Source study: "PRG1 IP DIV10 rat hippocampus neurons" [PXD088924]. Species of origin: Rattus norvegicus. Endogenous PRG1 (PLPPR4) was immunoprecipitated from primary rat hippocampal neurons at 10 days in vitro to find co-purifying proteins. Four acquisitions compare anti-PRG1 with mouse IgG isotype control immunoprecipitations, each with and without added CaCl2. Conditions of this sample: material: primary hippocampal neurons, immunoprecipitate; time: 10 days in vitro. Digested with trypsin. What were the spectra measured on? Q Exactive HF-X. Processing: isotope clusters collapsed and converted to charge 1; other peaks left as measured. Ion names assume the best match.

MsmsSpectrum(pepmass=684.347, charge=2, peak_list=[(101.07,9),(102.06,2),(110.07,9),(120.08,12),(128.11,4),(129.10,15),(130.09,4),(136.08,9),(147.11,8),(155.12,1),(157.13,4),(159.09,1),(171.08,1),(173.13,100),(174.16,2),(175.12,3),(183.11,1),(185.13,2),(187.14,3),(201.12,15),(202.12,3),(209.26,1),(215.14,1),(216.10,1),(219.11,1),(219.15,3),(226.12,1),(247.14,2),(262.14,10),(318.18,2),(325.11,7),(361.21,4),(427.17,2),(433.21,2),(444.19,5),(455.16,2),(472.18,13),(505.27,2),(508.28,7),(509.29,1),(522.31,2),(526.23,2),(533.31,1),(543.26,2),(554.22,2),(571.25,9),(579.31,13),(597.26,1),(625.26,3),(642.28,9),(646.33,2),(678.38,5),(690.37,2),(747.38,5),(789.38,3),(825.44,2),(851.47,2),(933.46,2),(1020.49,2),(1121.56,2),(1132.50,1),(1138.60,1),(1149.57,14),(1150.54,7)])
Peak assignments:
147.11	y(1)
747.38	y(7)
1020.49	y(9)
201.12	b(2)
1150.54	b(10)
129.10	y(1)-H2O
130.09	y(1)-NH3
1149.57	y(10)-H2O
183.11	b(2)-H2O
173.13	a(2)
102.06	immonium E
120.08	immonium F
Top hit: VTFIC(+57.02)EETIGAK (prob. 0.90)
Mods: carbamidomethylation on C5
Elemental formula: C60H98N14O20S
Theoretical neutral mass: 1366.6803 Da
Explained intensity: 49%
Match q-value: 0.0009
Precursor neutral mass: 1366.679 Da